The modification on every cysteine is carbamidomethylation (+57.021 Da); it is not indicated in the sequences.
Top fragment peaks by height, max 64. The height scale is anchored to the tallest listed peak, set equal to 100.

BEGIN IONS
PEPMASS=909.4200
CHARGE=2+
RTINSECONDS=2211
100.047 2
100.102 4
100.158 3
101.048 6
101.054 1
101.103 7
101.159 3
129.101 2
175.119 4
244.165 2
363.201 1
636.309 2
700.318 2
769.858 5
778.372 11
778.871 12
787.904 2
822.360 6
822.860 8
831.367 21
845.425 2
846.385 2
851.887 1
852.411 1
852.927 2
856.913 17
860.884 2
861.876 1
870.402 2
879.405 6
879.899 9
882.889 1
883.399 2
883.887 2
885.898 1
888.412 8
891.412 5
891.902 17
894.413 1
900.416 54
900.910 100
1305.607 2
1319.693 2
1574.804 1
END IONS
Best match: FDRENNYSRPSYNR
How sure: fairly confident, 90%
Close rivals: n/a
Formula: C77H112N26O26
Calculated monoisotopic mass: 1816.8241 Da
Share of listed intensity explained: 59%
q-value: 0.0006
Residues whose order the peaks leave open: F1-D2, E4-R9, P10-N13
Marked peaks: 175.119 = y1, 636.309 = y5, 700.318 = y11^2+, 778.372 = y12^2+, 822.360 = b13^2+, 769.858 = y12-NH3^2+, 900.416 = parent-H2O^2+, 900.910 = parent-NH3^2+, 778.871 = y12^2+ isotope, 822.860 = b13^2+ isotope

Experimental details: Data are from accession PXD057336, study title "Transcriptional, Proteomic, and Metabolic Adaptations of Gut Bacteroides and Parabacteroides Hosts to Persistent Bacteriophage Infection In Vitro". Cleaved with trypsin. The fragmentation method was HCD, and the measurements were made on Orbitrap Exploris 480.